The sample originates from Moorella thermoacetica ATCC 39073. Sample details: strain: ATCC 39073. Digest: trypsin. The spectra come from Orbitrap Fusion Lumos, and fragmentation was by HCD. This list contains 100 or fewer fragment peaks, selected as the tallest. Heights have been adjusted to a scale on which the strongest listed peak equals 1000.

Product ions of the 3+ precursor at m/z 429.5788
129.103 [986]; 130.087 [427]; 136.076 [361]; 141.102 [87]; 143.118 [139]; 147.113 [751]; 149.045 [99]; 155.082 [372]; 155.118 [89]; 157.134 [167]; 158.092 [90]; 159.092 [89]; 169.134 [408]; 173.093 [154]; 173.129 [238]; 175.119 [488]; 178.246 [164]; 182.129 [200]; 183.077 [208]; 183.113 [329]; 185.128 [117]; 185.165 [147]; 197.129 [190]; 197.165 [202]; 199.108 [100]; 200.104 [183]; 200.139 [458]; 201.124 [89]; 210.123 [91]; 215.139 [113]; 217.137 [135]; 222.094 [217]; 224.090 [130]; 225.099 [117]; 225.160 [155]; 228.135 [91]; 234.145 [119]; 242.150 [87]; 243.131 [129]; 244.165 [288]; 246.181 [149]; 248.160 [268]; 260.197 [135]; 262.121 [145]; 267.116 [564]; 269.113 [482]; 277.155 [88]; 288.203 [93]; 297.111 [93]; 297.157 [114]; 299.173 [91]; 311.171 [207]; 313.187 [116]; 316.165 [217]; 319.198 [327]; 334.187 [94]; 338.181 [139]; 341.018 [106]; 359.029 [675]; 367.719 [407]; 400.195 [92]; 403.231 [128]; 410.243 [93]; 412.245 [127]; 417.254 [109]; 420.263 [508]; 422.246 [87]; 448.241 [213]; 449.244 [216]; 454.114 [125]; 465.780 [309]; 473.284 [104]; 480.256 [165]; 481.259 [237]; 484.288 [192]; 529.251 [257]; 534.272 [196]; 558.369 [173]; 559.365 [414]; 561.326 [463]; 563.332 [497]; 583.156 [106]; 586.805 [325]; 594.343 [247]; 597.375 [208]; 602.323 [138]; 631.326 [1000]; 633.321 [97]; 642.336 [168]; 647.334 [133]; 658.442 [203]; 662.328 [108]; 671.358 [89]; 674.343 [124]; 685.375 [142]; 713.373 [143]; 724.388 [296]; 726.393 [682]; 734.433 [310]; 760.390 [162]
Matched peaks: 147.113 = y1 +K; 260.197 = y2 +L; 484.288 = y4 +SH; 597.375 = y5 +I; 734.433 = y6 +H; 367.719 = y6++; 417.254 = y7++ +V; 465.780 = y8++ +P; 129.103 = y1-H2O; 130.087 = y1-NH3; 183.077 = b2-H2O; 173.093 = a2
Candidate: EAGVPVHISHLK
Confidence: 90%
Next best: none in contention
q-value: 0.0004; Observed mass: 1285.715 Da; Stretches of unproven order: E1-V4, S9-H10
Another precursor seems to contribute: MYIEATK (2+), giving 248.160 = y2; 319.198 = y3; 448.241 = y4; 561.326 = y5; 724.388 = y6